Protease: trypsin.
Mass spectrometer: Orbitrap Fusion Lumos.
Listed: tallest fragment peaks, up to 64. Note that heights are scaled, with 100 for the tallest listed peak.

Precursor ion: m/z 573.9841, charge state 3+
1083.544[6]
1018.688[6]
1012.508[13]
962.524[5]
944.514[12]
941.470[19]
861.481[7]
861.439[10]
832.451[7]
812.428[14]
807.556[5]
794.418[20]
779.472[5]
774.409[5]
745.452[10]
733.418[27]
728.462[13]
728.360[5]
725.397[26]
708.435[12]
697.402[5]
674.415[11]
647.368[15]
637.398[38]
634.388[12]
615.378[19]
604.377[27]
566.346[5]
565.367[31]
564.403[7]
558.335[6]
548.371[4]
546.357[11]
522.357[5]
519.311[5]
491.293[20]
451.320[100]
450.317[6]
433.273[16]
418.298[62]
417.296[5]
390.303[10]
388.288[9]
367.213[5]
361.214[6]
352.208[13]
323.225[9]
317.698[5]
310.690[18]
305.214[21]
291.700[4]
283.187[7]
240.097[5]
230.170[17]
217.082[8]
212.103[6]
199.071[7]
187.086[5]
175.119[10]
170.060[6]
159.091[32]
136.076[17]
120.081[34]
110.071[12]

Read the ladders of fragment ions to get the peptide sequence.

The neutral mass calculated from the precursor m/z 573.9841 and charge 3+ is 1718.930 Da.

y-ion series, C-terminus onward, starting at 19.018 (water plus a proton):
y1 451.320: +432.302 = K(+304.21)
y2 637.398: +186.078 = W
y3 708.435: +71.037 = A
y4 779.472: +71.037 = A
Remainder from the last y ion to MH+: 940.47 = a gap, not read here

Start at 1.007 (a proton) and follow the b series from the N-terminus:
b1 418.298: +417.291 = L/I with the terminal +304.21
b2 565.367: +147.069 = F
b3 725.397: +160.030 = C(+57.02)
b4 812.428: +87.031 = S
b5 941.470: +129.042 = E
b6 1012.508: +71.038 = A
b7 1083.544: +71.036 = A
Between the last b ion and the whole peptide (MH+ - H2O): 618.38 = a gap, perhaps K(+304.21) + W

Peptide matched to the spectrum: [TMTpro]-IFC[Carbamidomethyl]SEAAWK[TMTpro], computed mass 1718.931 Da. The steps do not tell L from I, so the letters chosen there are not shown by the ladders.

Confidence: firm
Annotation: F immonium = 120.08; W immonium = 159.09; internal SE-H2O = 199.07; internal SE = 217.08; intact tag = 305.21; y2-NH3^2+ = 310.69; a1 = 390.30; b1 = 418.30; y1 = 451.32; b2 = 565.37; y2 = 637.40; a3 = 697.40; y3 = 708.44; b3 = 725.40; y4 = 779.47; b4-H2O = 794.42; b4 = 812.43; b5 = 941.47; b6 = 1012.51; b7 = 1083.54